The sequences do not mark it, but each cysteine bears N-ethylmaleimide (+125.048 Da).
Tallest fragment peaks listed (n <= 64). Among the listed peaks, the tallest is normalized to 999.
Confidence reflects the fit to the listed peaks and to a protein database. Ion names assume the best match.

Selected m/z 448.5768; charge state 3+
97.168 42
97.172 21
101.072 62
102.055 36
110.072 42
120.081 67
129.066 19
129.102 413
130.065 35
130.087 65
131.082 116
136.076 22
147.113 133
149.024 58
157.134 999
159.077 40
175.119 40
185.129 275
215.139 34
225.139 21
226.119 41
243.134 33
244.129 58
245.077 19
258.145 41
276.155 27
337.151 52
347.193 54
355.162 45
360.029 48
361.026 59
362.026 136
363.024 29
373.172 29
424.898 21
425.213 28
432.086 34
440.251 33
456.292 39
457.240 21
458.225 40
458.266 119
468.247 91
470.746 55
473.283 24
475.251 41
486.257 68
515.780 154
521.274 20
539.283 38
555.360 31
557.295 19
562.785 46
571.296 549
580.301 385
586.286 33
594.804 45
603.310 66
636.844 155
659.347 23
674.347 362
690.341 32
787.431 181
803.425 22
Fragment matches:
  147.113 y1
  276.155 y2
  347.193 y3
  475.251 y4
  603.310 y5
  674.347 y6
  787.431 y7
  458.266 y8++
  515.780 y9++
  580.301 y10++
  636.844 y11++
  424.898 y11+++
  185.129 b2
  557.295 b5
  129.102 y1-H2O
  130.087 y1-NH3
  258.145 y2-H2O
  457.240 y4-H2O
  458.225 y4-NH3
  586.286 y5-NH3
  571.296 y10-H2O++
  539.283 b5-H2O
  157.134 a2
  215.139 internal LE-CO
  243.134 internal LE
  244.129 internal DK
  245.077 internal ED
  355.162 internal EDK-H2O
  373.172 internal EDK
  486.257 internal LEDK
  101.072 Q immonium
  102.055 E immonium
Rank 1: ALEDKIAQQAEK (prob. 99%)
Elemental formula: C57H98N16O21
Calculated monoisotopic mass: 1342.7092 Da
Matched intensity: 76%
Bonds covered: 11 of 11
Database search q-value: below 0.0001
Observed mass: 1342.709 Da
Order taken from the database: none

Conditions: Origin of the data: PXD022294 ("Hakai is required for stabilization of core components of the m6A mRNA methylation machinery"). Sample organism: Drosophila melanogaster. Sample details: strain: S2R+; material: cells; genotype: control knockdown (lacZ dsRNA). The digesting enzyme was trypsin. Spectra were recorded on Q Exactive Plus using HCD fragmentation.